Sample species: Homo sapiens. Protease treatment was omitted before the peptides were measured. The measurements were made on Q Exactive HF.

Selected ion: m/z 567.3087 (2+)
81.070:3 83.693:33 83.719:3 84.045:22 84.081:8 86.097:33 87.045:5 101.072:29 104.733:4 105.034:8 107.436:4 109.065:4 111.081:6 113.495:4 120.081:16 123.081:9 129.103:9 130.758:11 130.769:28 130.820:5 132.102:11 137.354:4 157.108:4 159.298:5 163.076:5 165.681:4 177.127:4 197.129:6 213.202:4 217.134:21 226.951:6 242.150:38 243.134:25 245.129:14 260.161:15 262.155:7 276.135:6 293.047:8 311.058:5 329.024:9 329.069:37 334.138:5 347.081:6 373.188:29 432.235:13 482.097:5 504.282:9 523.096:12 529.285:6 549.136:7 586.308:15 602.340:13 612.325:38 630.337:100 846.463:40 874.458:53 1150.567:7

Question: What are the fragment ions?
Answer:
| m/z | ion |
|---|---|
| 132.10 | y1 +L |
| 260.16 | y2 +Q |
| 504.28 | y4 +PF |
| 432.24 | b3 +RQF |
| 529.29 | b4 +P |
| 630.34 | b5 +T |
| 874.46 | b7 +PF |
| 242.15 | y2-H2O |
| 243.13 | y2-NH3 |
| 612.33 | b5-H2O |
| 602.34 | a5 |
| 846.46 | a7 |
| 373.19 | internal QFP |
| 84.05 | Imm-Q-NH3 |
| 86.10 | Imm-L/I |
| 101.07 | Imm-Q |
| 120.08 | Imm-F |

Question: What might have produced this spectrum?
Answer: RQFPTPFQL
Confidence: 0.99

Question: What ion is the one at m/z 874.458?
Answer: m/z 874.458 is due to b7, that is, the first 7 residues (RQFPTPF), charge 1+.

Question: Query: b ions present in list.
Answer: b3, b4, b5 and b7.

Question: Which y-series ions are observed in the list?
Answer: y1, y2 and y4.

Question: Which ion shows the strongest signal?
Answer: The peak at m/z 630.337 is assigned to b5, which represents the first 5 residues (RQFPT), charge 1+.